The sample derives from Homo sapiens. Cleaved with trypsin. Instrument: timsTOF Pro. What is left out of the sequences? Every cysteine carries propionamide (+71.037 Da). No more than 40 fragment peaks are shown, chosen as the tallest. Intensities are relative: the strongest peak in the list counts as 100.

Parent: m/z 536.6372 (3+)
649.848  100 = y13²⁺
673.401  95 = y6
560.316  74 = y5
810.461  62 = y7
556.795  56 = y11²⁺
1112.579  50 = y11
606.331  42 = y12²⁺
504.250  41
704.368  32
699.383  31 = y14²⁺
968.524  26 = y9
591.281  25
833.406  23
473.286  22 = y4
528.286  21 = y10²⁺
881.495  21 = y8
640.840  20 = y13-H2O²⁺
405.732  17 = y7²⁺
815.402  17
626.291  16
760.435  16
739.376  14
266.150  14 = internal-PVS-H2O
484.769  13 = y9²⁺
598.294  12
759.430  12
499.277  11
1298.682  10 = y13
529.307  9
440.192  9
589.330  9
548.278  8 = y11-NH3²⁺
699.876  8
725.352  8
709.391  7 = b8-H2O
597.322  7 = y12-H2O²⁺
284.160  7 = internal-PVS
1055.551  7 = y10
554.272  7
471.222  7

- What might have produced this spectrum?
  LPVSVGSSAHLSQGLR
P(correct): 0.99
Could also be: none

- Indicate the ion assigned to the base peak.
  The peak at m/z 649.848 is y13²⁺: the last 13 residues (SVGSSAHLSQGLR), charge 2+.